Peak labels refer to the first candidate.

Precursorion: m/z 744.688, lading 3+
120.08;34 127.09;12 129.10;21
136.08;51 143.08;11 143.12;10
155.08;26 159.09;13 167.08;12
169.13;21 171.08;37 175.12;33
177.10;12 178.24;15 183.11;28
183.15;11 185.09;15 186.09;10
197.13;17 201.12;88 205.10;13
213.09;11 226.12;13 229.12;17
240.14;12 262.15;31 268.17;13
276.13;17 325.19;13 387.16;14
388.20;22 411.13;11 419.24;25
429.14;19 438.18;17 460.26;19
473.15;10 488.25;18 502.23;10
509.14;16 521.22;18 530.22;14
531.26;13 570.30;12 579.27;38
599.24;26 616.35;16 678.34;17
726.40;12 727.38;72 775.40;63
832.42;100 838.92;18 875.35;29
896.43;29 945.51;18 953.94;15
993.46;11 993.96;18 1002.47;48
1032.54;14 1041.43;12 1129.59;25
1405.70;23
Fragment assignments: 120.08: imm. F | 127.09: GP-CO internal | 155.08: GP internal | 167.08: PS-H2O internal | 169.13: VP-CO internal | 175.12: y1 | 185.09: PS internal | 197.13: VP internal | 201.12: a2 | 213.09: PD internal | 229.12: b2 | 268.17: LGP internal | 387.16: DDR internal | 388.20: y6++ | 419.24: y3 | 579.27: y4 | 599.24: PDDRD internal | 678.34: y5 | 775.40: y6 | 832.42: y7 | 838.92: y14++ | 896.43: y15++ | 945.51: y8 | 953.94: y16++ | 993.46: y17-H2O++ | 993.96: y17-NH3++ | 1002.47: y17++ | 1032.54: y9 | 1129.59: y10 | 1405.70: y12
Match: EVPDDRDFEPSLGPVC(+57.02)PFR (prob. 99%)
Modifications: carbamidomethylation on C16
Formula: C98H146N26O32S
Theoretical neutral mass: 2231.0317 Da
Matched intensity: 56%
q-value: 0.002
From protein: Decorin (DCN, P07585)
Residues: 39-57
Protein's organism: Homo sapiens
Order not fixed by the main ion series: E1-V2, R6-D7, F8-E9, P17-F18

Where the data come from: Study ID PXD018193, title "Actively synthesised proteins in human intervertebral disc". This one is from Homo sapiens. The sample: material: annulus fibrosus; clinical group: adolescent idiopathic scoliosis (young, non-degenerated); treatment: ex vivo explant culture with heavy arginine and lysine in hypoxia (1% oxygen); time: 7 days; medium: arginine- and lysine-free alpha-MEM with 10% dialysed FBS, Arg6 and Lys4. Proteolysis was carried out with trypsin. MS/MS on Orbitrap Fusion Lumos, fragmentation by HCD.